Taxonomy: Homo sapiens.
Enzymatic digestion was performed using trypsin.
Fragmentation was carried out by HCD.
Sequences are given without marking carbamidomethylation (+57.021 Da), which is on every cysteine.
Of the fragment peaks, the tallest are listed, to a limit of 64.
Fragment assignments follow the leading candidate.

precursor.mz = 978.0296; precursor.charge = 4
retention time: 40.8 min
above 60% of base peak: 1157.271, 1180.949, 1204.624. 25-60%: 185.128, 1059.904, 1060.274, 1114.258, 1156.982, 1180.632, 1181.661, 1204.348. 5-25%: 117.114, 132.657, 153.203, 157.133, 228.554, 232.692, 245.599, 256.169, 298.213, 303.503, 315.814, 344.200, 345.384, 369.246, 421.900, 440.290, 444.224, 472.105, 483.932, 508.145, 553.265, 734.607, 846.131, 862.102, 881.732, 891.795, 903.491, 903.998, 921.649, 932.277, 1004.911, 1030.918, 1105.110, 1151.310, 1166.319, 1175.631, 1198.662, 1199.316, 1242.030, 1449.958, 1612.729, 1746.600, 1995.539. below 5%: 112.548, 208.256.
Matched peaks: {"y28+++": 1059.90, "y29+++ +Y": 1114.26, "y31+++ +AQ": 1180.63, "b2 +AL": 185.13, "b3 +I": 298.21, "b4 +A": 369.25, "b5 +A": 440.29, "a2": 157.13, "internal IAA": 256.17}
Best match: ALIAAQYSGAQVRVLSAPPHFHFGQTNRTPEFLRK at M+1 [0.55]; else none of these [0.45]
Observed mass: 3908.089 Da (M+1 peak)